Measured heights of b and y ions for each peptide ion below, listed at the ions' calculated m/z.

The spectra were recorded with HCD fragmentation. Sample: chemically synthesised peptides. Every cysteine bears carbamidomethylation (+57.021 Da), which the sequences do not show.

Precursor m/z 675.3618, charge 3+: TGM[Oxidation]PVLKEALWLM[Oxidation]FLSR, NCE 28
159.08 71 "b2"
175.12 41 "y1"
262.15 143 "y2"
306.11 204 "b3"
335.17 20 "y5 2+"
375.24 82 "y3"
391.72 82 "y6 2+"
436.73 10 "b8 2+"
472.25 41 "b9 2+"
484.75 102 "y7 2+"
502.23 71 "b5"
522.30 265 "y4"
528.79 41 "b10 2+"
541.30 20 "y8 2+"
615.32 102 "b6"
621.83 61 "b11 2+"
669.34 521 "y5"
678.37 41 "b12 2+"
705.38 82 "y11 2+"
743.41 10 "b7"
751.89 20 "b13 2+"
761.93 122 "y12 2+"
782.42 428 "y6"
811.46 41 "y13 2+"
859.99 1000 "y14 2+"
872.45 20 "b8"
933.50 31 "y15 2+"
943.49 102 "b9"
962.02 20 "y16 2+"
968.50 275 "y7"
1056.58 194 "b10"
1081.59 71 "y8"
1152.62 61 "y9"
1242.66 51 "b11"
1281.67 71 "y10"
1409.76 31 "y11"
1522.85 10 "y12"

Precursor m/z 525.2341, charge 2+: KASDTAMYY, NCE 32
182.08 1000 "y1"
200.14 30 "b2"
287.17 30 "b3"
345.14 450 "y2"
402.20 80 "b4"
503.25 40 "b5"
574.28 280 "b6"
705.32 470 "b7"
868.39 120 "b8"

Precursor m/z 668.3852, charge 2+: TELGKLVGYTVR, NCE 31
175.12 120 "y1"
231.10 690 "b2"
274.19 20 "y2"
344.18 120 "b3"
375.24 50 "y3"
401.20 80 "b4"
468.29 110 "y8 2+"
496.80 190 "y9 2+"
529.30 80 "b5"
538.30 80 "y4"
553.34 480 "y10 2+"
595.32 720 "y5"
617.86 90 "y11 2+"
642.38 210 "b6"
694.39 830 "y6"
741.45 90 "b7"
798.47 10 "b8"
807.47 1000 "y7"
935.57 180 "y8"
961.54 20 "b9"
992.59 640 "y9"
1105.67 270 "y10"

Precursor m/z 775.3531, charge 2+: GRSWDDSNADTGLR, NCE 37
175.12 310 "y1"
214.13 100 "b2"
288.20 20 "y2"
301.16 50 "b3"
345.22 60 "y3"
446.27 1000 "y4"
487.24 30 "b4"
495.21 20 "b9 2+"
561.30 50 "y5"
602.27 350 "b5"
632.34 60 "y6"
717.30 450 "b6"
746.38 60 "y7"
746.84 20 "y13 2+"
804.33 30 "b7"
833.41 410 "y8"
918.37 70 "b8"
948.44 300 "y9"
989.41 60 "b9"
1063.47 210 "y10"
1104.43 460 "b10"
1249.54 60 "y11"
1262.50 70 "b12"
1336.58 90 "y12"
1375.59 20 "b13"

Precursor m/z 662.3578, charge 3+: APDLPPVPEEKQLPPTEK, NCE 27
147.11 10 "y1"
169.10 30 "b2"
284.12 220 "b3"
397.21 140 "b4"
474.26 10 "y4"
494.26 20 "b5"
571.31 120 "y5"
648.35 100 "y11 2+"
684.39 20 "y6"
690.38 20 "b7"
746.41 80 "y13 2+"
794.93 1000 "y14 2+"
812.45 10 "y7"
851.47 50 "y15 2+"
908.99 70 "y16 2+"
1295.68 40 "y11"